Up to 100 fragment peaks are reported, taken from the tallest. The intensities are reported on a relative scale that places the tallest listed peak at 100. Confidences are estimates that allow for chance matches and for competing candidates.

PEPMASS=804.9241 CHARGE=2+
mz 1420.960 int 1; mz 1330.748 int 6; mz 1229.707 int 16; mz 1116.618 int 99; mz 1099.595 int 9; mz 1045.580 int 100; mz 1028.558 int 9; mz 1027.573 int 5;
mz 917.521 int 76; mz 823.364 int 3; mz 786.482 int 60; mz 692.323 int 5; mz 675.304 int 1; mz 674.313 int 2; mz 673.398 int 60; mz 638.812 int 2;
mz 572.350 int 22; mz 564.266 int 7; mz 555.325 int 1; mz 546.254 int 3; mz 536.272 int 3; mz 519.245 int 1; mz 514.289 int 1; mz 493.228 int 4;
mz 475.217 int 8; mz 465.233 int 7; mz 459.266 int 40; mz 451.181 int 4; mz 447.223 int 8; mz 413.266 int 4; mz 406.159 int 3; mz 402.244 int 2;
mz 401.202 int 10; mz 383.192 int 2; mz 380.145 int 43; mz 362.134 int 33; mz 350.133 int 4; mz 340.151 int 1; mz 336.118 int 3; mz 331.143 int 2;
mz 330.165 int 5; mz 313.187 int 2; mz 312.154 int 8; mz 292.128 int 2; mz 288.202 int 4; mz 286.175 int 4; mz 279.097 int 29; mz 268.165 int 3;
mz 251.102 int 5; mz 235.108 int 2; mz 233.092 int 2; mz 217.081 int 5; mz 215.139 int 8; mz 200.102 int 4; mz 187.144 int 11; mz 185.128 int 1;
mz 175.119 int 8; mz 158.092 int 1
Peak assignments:
| m/z | ion |
|---|---|
| 158.092 | y1-NH3 |
| 175.119 | y1 |
| 185.128 | internal-LA |
| 187.144 | internal-TL-CO |
| 200.102 | internal-AQ |
| 215.139 | internal-TL |
| 217.081 | internal-DT |
| 251.102 | a2 |
| 268.165 | internal-TLA-H2O |
| 279.097 | b2 |
| 286.175 | internal-TLA |
| 288.202 | y2 |
| 312.154 | internal-DTL-H2O |
| 313.187 | internal-LAQ |
| 330.165 | internal-DTL |
| 331.143 | internal-AQM |
| 362.134 | b3-H2O |
| 380.145 | b3 |
| 401.202 | internal-DTLA |
| 402.244 | y3 |
| 459.266 | y4 |
| 465.233 | a4 |
| 475.217 | b4-H2O |
| 493.228 | b4 |
| 514.289 | y9-H2O++ |
| 536.272 | a5 |
| 546.254 | b5-H2O |
| 555.325 | y5-NH3 |
| 564.266 | b5 |
| 572.350 | y5 |
| 673.398 | y6 |
| 674.313 | b6-H2O |
| 675.304 | b6-NH3 |
| 692.323 | b6 |
| 786.482 | y7 |
| 823.364 | b7 |
| 917.521 | y8 |
| 1027.573 | y9-H2O |
| 1028.558 | y9-NH3 |
| 1045.580 | y9 |
| 1099.595 | y10-NH3 |
| 1116.618 | y10 |
| 1229.707 | y11 |
| 1330.748 | y12 |
Candidate: YDTLAQMLTLGNIR
How sure: very high, 99%
Molecular formula: C70H117N19O22S
Monoisotopic mass: 1607.8341 Da
Bonds covered: 12 of 13
Organism: Mus musculus
Order not shown by the fragments: Y1-D2

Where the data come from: Taxonomy: Mus musculus. Experimental condition: material: RNA pull-down eluate from differentiated neuronal cell lysate; extract: desthiobiotinylated RNA affinity purification. enzyme=trypsin. Measurements were performed with Q Exactive HF as the instrument. Fragments with a clear isotope pattern were recalculated as singly charged ions.